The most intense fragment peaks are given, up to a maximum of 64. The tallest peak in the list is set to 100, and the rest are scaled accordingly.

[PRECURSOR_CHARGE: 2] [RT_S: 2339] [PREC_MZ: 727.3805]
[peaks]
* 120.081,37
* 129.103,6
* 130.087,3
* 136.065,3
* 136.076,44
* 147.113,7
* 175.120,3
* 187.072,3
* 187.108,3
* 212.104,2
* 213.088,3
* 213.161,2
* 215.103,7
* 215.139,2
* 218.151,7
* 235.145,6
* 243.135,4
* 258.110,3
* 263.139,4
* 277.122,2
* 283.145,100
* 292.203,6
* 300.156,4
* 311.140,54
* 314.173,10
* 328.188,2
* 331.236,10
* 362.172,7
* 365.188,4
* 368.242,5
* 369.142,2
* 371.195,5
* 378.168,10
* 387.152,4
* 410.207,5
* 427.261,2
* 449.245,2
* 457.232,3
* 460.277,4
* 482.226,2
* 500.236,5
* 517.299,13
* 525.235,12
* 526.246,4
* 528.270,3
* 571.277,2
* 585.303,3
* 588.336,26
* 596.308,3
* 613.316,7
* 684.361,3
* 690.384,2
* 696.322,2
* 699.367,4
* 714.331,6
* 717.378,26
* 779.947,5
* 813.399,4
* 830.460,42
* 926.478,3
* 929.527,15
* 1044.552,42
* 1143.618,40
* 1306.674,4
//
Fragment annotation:
- immonium F, 120.081
- y1-H2O, 129.103
- y1-NH3, 130.087
- immonium Y, 136.076
- y1, 147.113
- int GE, 187.072
- int VD-CO, 187.108
- int VL, 213.161
- int VD, 215.103
- int LE-CO, 215.139
- y2, 218.151
- int YV-CO, 235.145
- int LE, 243.135
- int EAG, 258.110
- int YV, 263.139
- a2, 283.145
- int GEL, 300.156
- b2, 311.140
- int VDV, 314.173
- int DVL, 328.188
- y3, 331.236
- int LEAG, 371.195
- int YVD, 378.168
- int EAGE, 387.152
- b3, 410.207
- int DVLE, 457.232
- y4, 460.277
- y5, 517.299
- b4, 525.235
- y6, 588.336
- y7-H2O, 699.367
- y7, 717.378
- y8, 830.460
- y9, 929.527
- y10, 1044.552
- y11, 1143.618
- y12, 1306.674
Sequence: FYVDVLEAGELAK [99%]
Calculated mass: 1452.7500 Da
Error: -2.5 ppm
Backbone bonds with an ion: 12 of 12
Protein: Probable N-acetyltransferase san (san, Q9NHD5)
Residues: 35-47
Measured neutral mass: 1452.746 Da
Order taken from the database: none

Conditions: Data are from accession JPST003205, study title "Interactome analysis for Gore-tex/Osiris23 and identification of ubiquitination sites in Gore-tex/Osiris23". Source species: Drosophila melanogaster. Sample details: strain: Schneider 2 (S2) cells; material: cultured cells; medium: Sf-900II serum-free medium. Digestion enzyme: trypsin.